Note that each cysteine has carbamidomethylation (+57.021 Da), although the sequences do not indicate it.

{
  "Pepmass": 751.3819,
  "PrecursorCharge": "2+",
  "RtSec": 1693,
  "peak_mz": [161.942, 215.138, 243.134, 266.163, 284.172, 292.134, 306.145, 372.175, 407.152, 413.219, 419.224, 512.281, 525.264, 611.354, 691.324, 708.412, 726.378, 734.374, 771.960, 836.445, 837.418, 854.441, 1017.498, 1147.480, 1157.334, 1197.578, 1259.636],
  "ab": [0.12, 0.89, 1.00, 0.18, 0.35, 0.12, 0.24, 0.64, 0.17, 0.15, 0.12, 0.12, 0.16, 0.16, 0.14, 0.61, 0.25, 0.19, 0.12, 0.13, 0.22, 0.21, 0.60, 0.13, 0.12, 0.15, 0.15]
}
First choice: IEELYQDVVEHK
P(correct): 99%
Modified residues: none; Chemical formula: C67H104N16O23; Calculated mass: 1500.7460 Da; Precursor mass error: +2.1 ppm; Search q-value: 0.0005; Neutral mass: 1500.749 Da
Ions assigned: 284.172 y2, 413.219 y3, 512.281 y4, 611.354 y5, 726.378 y6, 854.441 y7, 1017.498 y8, 1259.636 y10, 243.134 b2, 372.175 b3, 266.163 y2-H2O, 837.418 y7-NH3, 215.138 a2

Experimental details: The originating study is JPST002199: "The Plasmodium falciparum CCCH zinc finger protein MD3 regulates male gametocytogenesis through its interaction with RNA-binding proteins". The study asks how the CCCH zinc finger protein MD3 controls male gametocyte development in Plasmodium falciparum. Proximity labelling (BioID) of MD3 in gametocytes, followed by mass spectrometry of the biotinylated proteins, was used to map its interaction network. Recorded for this sample: organism: Plasmodium falciparum. Enzyme used for proteolysis: trypsin. Note that fragmentation was by HCD.